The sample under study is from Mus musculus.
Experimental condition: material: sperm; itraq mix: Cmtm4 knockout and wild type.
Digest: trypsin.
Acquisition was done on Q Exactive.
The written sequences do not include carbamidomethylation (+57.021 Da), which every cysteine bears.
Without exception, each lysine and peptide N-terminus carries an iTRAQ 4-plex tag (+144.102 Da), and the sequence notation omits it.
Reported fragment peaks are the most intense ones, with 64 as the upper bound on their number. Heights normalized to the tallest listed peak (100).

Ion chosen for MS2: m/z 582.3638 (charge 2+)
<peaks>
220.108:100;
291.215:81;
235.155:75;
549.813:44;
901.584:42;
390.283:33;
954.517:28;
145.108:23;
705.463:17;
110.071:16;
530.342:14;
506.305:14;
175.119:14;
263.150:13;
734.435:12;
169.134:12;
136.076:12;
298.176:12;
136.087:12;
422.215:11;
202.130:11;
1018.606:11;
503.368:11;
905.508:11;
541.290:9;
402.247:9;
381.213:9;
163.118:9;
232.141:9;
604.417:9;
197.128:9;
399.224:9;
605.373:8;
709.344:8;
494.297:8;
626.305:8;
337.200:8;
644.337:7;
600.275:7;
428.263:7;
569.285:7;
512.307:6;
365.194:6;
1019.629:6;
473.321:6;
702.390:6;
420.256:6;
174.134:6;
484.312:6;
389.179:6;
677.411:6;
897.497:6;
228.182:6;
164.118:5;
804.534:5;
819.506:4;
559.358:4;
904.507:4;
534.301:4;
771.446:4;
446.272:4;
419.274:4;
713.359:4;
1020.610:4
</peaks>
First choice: SLTLVSQK
Confidence: 99%
Matched intensity: 19%; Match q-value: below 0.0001; Observed mass: 1162.713 Da; Order taken from the database: none
Annotation:
- 145.108: intact tag
- 232.141: b1
- 291.215: y1
- 402.247: y2-NH3
- 419.274: y2
- 428.263: b3-H2O
- 446.272: b3
- 506.305: y3
- 559.358: b4
- 605.373: y4
- 819.506: y6